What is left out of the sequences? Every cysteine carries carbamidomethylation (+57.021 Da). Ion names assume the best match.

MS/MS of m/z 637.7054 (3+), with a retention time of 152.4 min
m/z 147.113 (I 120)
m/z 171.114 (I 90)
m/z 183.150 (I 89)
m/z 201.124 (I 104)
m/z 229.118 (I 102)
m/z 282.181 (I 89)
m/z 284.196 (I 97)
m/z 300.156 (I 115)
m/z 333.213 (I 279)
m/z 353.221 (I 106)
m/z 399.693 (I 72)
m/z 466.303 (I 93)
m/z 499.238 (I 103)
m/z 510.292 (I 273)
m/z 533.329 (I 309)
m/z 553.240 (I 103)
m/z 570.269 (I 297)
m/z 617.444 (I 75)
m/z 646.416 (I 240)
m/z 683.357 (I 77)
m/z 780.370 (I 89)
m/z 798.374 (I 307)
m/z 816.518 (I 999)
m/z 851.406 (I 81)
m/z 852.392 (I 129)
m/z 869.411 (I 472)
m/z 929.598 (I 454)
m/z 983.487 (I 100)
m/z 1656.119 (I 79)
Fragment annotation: 147.11 y1 | 333.21 y3 | 533.33 y5 | 646.42 y6 | 816.52 y8 | 929.60 y9 | 499.24 b4 | 570.27 b5 | 683.36 b6 | 798.37 b7 | 869.41 b8 | 553.24 b5-NH3 | 780.37 b7-H2O | 851.41 b8-H2O | 852.39 b8-NH3 | 171.11 internal LG | 201.12 internal LS | 229.12 internal LD | 282.18 internal PLA | 284.20 internal ILG | 300.16 internal ALD | 510.29 internal PLALD
Match: QCPLALDAILGLLSLSVK - high, 99%
Molecular formula: C86H151N21O25S
Precursor mass error: +1.7 ppm
Intensity explained: 89%
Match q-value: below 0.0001
Protein: Anaphase-promoting complex subunit 7 (ANAPC7, Q9UJX3)
Species: Homo sapiens
Observed mass: 1910.094 Da
Stretches of unproven order: Q1-L4, G11-L12, S14-L15, S16-V17

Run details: Species: Homo sapiens. The study asks how loss of the E3 ubiquitin ligase TRAF7, mutated in meningioma, rewires the proteome of primary meningeal cells. These shotgun proteome runs likely compare TRAF7 knockdown (shTRAF7) with GFP control knockdown (shGFP), in triplicate. Conditions of this sample: material: primary meningeal cells; extract: tryptic digest, total proteome. The digesting enzyme was trypsin. Tandem mass spectra were obtained on Q Exactive HF.